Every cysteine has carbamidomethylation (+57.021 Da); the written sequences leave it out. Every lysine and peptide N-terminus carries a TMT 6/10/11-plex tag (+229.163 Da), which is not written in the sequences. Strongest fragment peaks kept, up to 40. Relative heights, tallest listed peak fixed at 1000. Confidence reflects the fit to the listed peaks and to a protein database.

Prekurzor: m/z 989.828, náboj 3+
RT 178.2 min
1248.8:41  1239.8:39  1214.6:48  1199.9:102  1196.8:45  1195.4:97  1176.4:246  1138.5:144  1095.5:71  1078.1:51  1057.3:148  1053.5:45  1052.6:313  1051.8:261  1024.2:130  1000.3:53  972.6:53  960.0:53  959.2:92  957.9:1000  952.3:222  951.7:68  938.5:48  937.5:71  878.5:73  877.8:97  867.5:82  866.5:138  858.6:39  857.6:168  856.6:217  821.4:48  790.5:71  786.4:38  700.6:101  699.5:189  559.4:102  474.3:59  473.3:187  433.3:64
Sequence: LSEPSLPIEDSQDLYNAS[Phospho]PEPK
Chance of being right: 95%
Molecular formula: C122[13C]8H206N27[15N]2O47P
Monoisotopic mass: 2966.4568 Da
Intensity explained: 34%
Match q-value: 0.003
Neutral mass: 2966.462 Da
Labelled peaks: y2 473.3, y2 iso1 474.3, b3 559.4, y4 699.5, y4 iso1 700.6, b6 856.6, y5 866.5, y5 iso1 867.5, b14++ 877.8, y6 937.5, y6 iso1 938.5, y14++ 951.7, b15++ or y15-H3PO4++ 959.2, b17++ 1051.8, y8 1214.6

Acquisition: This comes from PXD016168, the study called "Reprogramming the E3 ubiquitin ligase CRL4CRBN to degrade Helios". Source organism: Homo sapiens. Sample details: run type: fraction series; strain: Jurkat; material: cells; health: T-cell acute lymphoblastic leukemia cell line; time: 4 hours; tmt channels: vehicle (DMSO) x3, ALV1 1 µM, ALV2 1 µM; fraction: 22. The protease used was trypsin. Fragmentation: CID; instrument: Orbitrap Fusion Lumos. Fragment tolerance: 0.5 m/z.